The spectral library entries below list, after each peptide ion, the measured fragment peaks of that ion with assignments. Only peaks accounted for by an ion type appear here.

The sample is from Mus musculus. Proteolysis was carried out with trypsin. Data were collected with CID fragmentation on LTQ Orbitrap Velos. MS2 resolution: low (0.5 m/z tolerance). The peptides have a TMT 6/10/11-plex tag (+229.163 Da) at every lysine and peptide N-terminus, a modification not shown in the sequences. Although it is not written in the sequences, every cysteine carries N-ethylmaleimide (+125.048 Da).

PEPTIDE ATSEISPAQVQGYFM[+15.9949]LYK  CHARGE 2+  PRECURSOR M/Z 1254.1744
539.35   210 "y2" / 618.27   667 "b4" / 731.36   709 "b5" / 732.38   163 "b5+i"
818.39   999 "b6" / 819.20   234 "b6+i" / 986.44   231 "b8" / 987.56   107 "b8+i"
1114.52   236 "b9" / 1115.50   140 "b9+i" / 1166.40   311 "y7" / 1294.62   224 "y8"
1341.61   468 "b11" / 1342.44   212 "b11+i" / 1393.59   309 "y9" / 1394.53   120 "y9+i"
1561.67   222 "b13" / 1689.82   625 "y12" / 1708.72   209 "b14" / 1776.72   604 "y13"
1777.77   177 "y13+i"
Probability: 99%